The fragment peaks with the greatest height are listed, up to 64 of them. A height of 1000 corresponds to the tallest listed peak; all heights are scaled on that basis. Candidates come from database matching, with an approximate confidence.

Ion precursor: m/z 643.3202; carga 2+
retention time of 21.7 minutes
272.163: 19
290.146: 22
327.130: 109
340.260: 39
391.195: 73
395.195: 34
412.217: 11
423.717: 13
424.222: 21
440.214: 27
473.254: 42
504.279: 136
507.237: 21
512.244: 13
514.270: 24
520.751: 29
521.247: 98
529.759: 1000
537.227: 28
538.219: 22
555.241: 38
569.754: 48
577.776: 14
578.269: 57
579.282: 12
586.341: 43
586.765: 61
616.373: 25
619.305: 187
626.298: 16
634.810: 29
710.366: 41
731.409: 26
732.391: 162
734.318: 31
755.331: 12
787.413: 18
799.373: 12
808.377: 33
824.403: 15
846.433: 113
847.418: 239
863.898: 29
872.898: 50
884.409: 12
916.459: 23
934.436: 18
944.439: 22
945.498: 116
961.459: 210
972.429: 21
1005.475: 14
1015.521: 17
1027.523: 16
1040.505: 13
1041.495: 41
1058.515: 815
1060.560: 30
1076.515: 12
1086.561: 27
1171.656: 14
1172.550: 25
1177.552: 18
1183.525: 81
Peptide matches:
1. INPNDLDLTDR, confident, 99%
Mods: none
Precursor mass error: -4.0 ppm
Matched intensity: 73%
Bonds covered: 9 of 10
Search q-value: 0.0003
Protein's organism: Myxococcus xanthus
Observed mass: 1284.626 Da
Specificity: one end was not made by the enzyme
Stretches of unproven order: D10-R11
Marked peaks: {"y(2)": 290.146, "PND internal": 327.130, "y(3)": 391.195, "PNDL internal": 440.214, "y(4)": 504.279, "y(9)-H2O 2+": 520.751, "y(9)-NH3 2+": 521.247, "y(9) 2+": 529.759, "b(5)-NH3": 537.227, "PNDLD internal": 555.241, "y(10)-H2O 2+": 577.776, "y(10)-NH3 2+": 578.269, "y(5)": 619.305, "precursor-NH3 2+": 634.810, "y(6)": 732.391, "y(7)": 847.418, "y(8)-NH3": 944.439, "y(8)": 961.459, "y(9)-H2O": 1040.505, "y(9)-NH3": 1041.495, "y(9)": 1058.515, "y(10)": 1172.550}

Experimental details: Sample: Myxococcus xanthus DK 1622. Conditions of this sample: strain: DK1622 background; material: cells. Proteins were proteolysed with trypsin. Instrument: Orbitrap Exploris 480, HCD.